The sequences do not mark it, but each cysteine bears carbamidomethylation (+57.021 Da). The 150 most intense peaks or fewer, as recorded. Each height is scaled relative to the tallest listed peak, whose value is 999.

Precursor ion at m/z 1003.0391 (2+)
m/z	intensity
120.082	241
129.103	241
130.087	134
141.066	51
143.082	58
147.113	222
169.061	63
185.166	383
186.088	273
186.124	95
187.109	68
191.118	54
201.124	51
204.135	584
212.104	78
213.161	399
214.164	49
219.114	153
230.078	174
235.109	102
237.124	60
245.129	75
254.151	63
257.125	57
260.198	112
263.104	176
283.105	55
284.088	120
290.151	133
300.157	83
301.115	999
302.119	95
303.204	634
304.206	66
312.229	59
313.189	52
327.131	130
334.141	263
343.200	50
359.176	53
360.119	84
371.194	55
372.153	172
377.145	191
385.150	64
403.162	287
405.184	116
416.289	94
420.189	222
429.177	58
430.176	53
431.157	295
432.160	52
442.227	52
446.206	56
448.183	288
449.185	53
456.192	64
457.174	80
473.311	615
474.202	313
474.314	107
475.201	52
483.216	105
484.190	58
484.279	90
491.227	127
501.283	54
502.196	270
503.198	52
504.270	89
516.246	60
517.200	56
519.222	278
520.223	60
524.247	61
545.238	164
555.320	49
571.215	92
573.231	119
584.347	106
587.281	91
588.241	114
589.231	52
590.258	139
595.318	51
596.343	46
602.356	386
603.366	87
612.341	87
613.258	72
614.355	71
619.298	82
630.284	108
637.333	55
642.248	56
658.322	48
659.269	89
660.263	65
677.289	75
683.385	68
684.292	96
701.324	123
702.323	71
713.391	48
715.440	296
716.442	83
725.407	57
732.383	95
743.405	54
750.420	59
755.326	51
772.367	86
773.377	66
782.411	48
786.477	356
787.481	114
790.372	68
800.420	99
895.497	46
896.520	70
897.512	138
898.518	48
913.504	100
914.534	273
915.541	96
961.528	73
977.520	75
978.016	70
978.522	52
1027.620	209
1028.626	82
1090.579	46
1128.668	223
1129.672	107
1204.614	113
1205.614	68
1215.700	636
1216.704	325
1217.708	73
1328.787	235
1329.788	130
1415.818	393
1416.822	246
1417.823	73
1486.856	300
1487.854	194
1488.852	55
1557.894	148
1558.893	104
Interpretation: ANDFAASLSTLQALEGIVGK
Probability correct: 0.98
Modified residues: none; Calculated mass: 2004.0528 Da; Error: +5.4 ppm; Explained intensity: 72%; Cleavages seen: 18 of 19; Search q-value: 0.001; Termini: one end was not made by the enzyme
Matched peaks: 120.082 is immonium F, 129.103 is y1-H2O, 130.087 is y1-NH3, 143.082 is internal AA, 147.113 is y1, 169.061 is b2-NH3, 185.166 is internal IV-CO, 186.088 is b2, 186.124 is y2-H2O, 187.109 is y2-NH3, 191.118 is internal FA-CO, 201.124 is internal SL, 204.135 is y2, 213.161 is internal IV, 214.164 is internal IV iso1, 219.114 is internal FA, 230.078 is internal ND, 235.109 is internal DF-CO, 263.104 is internal DF, 283.105 is b3-H2O, 284.088 is b3-NH3, 290.151 is internal FAA, 300.157 is internal LEG, 301.115 is b3, 302.119 is b3 iso1, 303.204 is y3, 304.206 is y3 iso1, 313.189 is internal LQA, 334.141 is internal DFA, 343.200 is internal TLQ, 371.194 is internal ALEG, 377.145 is internal NDF, 416.289 is y4, 420.189 is a4, 431.157 is b4-NH3, 432.160 is b4-NH3 iso1, 448.183 is b4, 449.185 is b4 iso1, 473.311 is y5, 474.314 is y5 iso1, 491.227 is a5, 502.196 is b5-NH3, 503.198 is b5-NH3 iso1, 519.222 is b5, 520.223 is b5 iso1, 573.231 is b6-NH3, 584.347 is y6-H2O, 590.258 is b6, 602.356 is y6, 660.263 is b7-NH3, 677.289 is b7, 715.440 is y7, 716.442 is y7 iso1, 772.367 is b8-H2O, 773.377 is b8-H2O iso1, 786.477 is y8, 787.481 is y8 iso1, 790.372 is b8, 896.520 is y9-H2O, 897.512 is y9-NH3, 898.518 is y9-NH3 iso1, 914.534 is y9, 915.541 is y9 iso1, 1027.620 is y10, 1028.626 is y10 iso1, 1128.668 is y11, 1129.672 is y11 iso1, 1215.700 is y12, 1216.704 is y12 iso1, 1217.708 is y12 iso2, 1328.787 is y13, 1329.788 is y13 iso1, 1415.818 is y14, 1416.822 is y14 iso1, 1417.823 is y14 iso2, 1486.856 is y15, 1487.854 is y15 iso1, 1488.852 is y15 iso2, 1557.894 is y16, 1558.893 is y16 iso1

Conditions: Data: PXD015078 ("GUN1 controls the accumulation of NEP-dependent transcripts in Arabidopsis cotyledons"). Organism: Arabidopsis thaliana. Sample conditions: strain: Col-0; genotype: wild type; material: seedlings (cotyledons); treatment: lincomycin; time: 6 days after sowing; extract: soluble protein fraction. Digestion of the proteins employed trypsin. Run on Q Exactive.